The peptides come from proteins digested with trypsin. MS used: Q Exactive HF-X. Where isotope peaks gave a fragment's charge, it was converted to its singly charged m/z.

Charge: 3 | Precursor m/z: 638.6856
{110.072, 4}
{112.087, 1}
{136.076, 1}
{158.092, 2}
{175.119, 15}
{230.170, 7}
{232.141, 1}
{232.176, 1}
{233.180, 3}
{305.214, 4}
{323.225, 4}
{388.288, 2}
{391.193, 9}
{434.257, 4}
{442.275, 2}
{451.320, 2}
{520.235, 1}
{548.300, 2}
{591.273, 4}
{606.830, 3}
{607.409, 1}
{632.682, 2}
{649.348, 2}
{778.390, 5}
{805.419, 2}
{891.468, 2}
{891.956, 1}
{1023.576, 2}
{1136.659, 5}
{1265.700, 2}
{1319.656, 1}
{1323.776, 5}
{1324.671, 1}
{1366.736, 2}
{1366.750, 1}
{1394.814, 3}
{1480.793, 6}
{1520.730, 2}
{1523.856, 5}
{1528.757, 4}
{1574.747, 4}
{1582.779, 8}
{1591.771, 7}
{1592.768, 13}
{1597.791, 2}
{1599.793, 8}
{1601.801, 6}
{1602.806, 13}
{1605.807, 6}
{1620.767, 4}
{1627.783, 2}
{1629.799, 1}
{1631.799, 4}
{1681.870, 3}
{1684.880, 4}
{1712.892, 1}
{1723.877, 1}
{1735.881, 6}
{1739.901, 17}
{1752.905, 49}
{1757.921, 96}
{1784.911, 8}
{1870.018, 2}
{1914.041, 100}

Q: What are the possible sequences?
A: [TMTpro]-ENTELK[TMTpro]AESER - confident, 99%

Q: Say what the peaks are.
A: 175.119 is y(1) +R | 391.193 is y(3) +SE | 520.235 is y(4) +E | 591.273 is y(5) +A | 1023.576 is y(6) +K[TMTpro] | 1136.659 is y(7) +L | 1265.700 is y(8) +E | 1366.750 is y(9) +T | 1480.793 is y(10) +N | 434.257 is b(1) +[TMTpro]-E | 548.300 is b(2) +N | 649.348 is b(3) +T | 778.390 is b(4) +E | 891.468 is b(5) +L | 1323.776 is b(6) +K[TMTpro] | 1394.814 is b(7) +A | 1523.856 is b(8) +E | 158.092 is y(1)-NH3 | 632.682 is parent-H2O+++ | 1914.041 is parent | 112.087 is imm R-NH3 | 305.214 is whole tag

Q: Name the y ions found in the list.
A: y1, y3, y4, y5, y6, y7, y8, y9 and y10.

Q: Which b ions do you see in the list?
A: b1, b2, b3, b4, b5, b6, b7 and b8.

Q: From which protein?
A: Nuclear mitotic apparatus protein 1 isoform X1 (NUMA1, A0A9F5J818), residues 1570 to 1580.

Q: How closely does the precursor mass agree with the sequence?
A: -0.1 ppm, based on a calculated m/z of 638.6856.